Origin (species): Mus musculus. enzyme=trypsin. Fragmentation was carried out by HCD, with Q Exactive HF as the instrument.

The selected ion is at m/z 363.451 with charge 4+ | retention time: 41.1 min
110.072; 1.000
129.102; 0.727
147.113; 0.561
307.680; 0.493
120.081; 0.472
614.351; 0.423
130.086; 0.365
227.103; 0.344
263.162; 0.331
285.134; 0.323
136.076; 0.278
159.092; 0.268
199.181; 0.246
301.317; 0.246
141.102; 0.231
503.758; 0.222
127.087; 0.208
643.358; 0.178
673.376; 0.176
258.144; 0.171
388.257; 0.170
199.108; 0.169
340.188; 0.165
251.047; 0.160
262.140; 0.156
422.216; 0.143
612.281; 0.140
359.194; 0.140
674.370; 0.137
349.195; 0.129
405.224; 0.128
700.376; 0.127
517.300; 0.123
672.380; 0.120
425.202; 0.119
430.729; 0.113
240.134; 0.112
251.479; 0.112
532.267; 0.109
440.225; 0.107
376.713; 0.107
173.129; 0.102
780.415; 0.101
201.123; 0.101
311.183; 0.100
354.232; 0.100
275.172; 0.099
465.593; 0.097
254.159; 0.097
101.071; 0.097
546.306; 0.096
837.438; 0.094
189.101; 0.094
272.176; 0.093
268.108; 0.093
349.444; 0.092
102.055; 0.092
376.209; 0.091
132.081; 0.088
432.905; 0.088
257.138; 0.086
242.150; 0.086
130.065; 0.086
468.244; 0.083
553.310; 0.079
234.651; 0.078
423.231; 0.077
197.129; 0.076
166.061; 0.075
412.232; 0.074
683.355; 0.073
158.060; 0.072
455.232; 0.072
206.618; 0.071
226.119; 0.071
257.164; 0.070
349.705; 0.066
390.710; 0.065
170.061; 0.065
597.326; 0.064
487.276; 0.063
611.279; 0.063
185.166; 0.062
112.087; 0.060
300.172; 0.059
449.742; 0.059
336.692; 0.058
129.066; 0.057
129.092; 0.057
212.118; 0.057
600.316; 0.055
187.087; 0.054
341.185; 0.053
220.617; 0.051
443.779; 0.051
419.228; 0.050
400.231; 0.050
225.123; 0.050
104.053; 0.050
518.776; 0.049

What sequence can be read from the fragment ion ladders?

The neutral mass calculated from the precursor m/z 363.451 and charge 4+ is 1449.775 Da.

The y ions, taken from the C-terminus, build up from water plus a proton (19.018):
y1 147.113: +128.095 = K
y2 275.172: +128.059 = Q
y3 388.257: +113.085 = L/I
y4 517.300: +129.043 = E
y5 614.351: +97.051 = P
Delta (MH+ - last y): 836.43 = a stretch of undetermined residues

From the N-terminus, the b series, with one proton (1.007) as its origin:
b(n) 311.183: +310.176 = a stretch of undetermined residues
b(n) 440.225: +129.042 = E
b(n) 553.310: +113.085 = L/I
b(n) 700.376: +147.066 = F
b(n) 837.438: +137.062 = H

These steps get as far as [gap 310.176]ELFHPELQK, leaving the gaps open. I and L are not distinguished.

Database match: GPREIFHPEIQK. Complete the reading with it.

Gap 310.176 -> GPR (310.175)
Total: 1449.773 Da calculated, 1449.775 Da from the precursor.

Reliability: 0.99
Ions assigned:
* 101.07 = imm Q
* 102.06 = imm E
* 110.07 = imm H
* 112.09 = imm R-NH3
* 120.08 = imm F
* 127.09 = a2
* 129.10 = y1-H2O
* 130.09 = y1-NH3
* 147.11 = y1
* 220.62 = b4++
* 257.16 = y2-H2O
* 258.14 = y2-NH3
* 275.17 = y2
* 307.68 = y5++
* 311.18 = b3
* 340.19 = int. PEI
* 349.20 = y11++++
* 349.44 = y11++++ 13C
* 359.19 = precursor-NH3++++
* 376.21 = y6++
* 388.26 = y3
* 412.23 = a4
* 419.23 = b7++
* 422.22 = b4-H2O
* 432.91 = y10+++
* 440.23 = b4
* 449.74 = y7++
* 468.24 = int. PEIQ
* 517.30 = y4
* 532.27 = b9++
* 546.31 = int. REIF
* 553.31 = b5
* 597.33 = y5-NH3
* 614.35 = y5
* 643.36 = int. PREIF
* 672.38 = a6
* 683.36 = b6-NH3
* 700.38 = b6
* 780.42 = int. PREIFH
* 837.44 = b7